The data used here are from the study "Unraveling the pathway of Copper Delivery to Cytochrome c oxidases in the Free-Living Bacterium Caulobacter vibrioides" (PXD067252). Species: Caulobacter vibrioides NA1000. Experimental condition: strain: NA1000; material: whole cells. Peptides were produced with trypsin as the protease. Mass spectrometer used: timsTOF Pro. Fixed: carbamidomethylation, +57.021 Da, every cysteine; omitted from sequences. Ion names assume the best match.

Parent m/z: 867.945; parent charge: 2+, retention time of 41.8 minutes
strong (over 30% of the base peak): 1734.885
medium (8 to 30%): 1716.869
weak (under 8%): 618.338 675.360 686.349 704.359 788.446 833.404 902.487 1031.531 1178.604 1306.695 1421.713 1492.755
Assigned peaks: y5 = 618.338, y6 = 675.360, y7 = 788.446, y8 = 902.487, y9 = 1031.531, y10 = 1178.604, y11 = 1306.695, y12 = 1421.713, y13 = 1492.755, b6 = 704.359, b7 = 833.404, b6-H2O = 686.349, prec = 1734.885
Possible identities:
* ELADKFENLGAQMIR	very high, 99%
Molecular formula: C75H123N21O24S; Intensity explained: 92%; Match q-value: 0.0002; Taxon: Caulobacter vibrioides; Measured neutral mass: 1733.875 Da; Termini: one end was not made by the enzyme